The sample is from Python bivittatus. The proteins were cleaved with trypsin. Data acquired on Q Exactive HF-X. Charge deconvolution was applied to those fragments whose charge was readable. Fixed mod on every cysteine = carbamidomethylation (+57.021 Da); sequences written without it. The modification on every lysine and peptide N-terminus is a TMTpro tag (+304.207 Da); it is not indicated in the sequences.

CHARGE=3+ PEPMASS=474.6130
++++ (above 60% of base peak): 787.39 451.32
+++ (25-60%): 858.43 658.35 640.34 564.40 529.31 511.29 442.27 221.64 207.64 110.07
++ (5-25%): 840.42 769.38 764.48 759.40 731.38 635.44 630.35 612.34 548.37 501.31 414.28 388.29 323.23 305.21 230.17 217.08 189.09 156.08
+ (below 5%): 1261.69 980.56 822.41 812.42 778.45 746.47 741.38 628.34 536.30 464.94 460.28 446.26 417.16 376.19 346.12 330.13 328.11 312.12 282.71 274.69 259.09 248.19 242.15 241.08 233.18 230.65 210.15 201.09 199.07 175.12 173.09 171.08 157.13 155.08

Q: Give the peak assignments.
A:
451.32,y1
564.40,y2
282.71,y2++
635.44,y3
764.48,y4
980.56,y6
442.27,b1
221.64,b1++
529.31,b2
658.35,b3
787.39,b4
858.43,b5
746.47,y4-H2O
511.29,b2-H2O
640.34,b3-H2O
769.38,b4-H2O
840.42,b5-H2O
414.28,a1
501.31,a2
630.35,a3
759.40,a4
173.09,internal EA-CO
189.09,internal SE-CO
199.07,internal SE-H2O
201.09,internal EA
217.08,internal SE
241.08,internal EE-H2O
259.09,internal EE
312.12,internal EEA-H2O
328.11,internal SEE-H2O
330.13,internal EEA
346.12,internal SEE
417.16,internal SEEA
110.07,imm H
305.21,cleaved tag

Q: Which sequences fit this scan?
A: HSEEALK
Probability correct: 99%
Close rivals: n/a

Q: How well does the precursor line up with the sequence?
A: Error in ppm: 0.0 (calculated m/z 474.6130).

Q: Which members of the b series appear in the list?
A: b1, b2, b3, b4 and b5.

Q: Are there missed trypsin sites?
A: No.

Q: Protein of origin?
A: Archaemetzincin-2 (AMZ2, A0A9F2KV69), residues 9 to 15.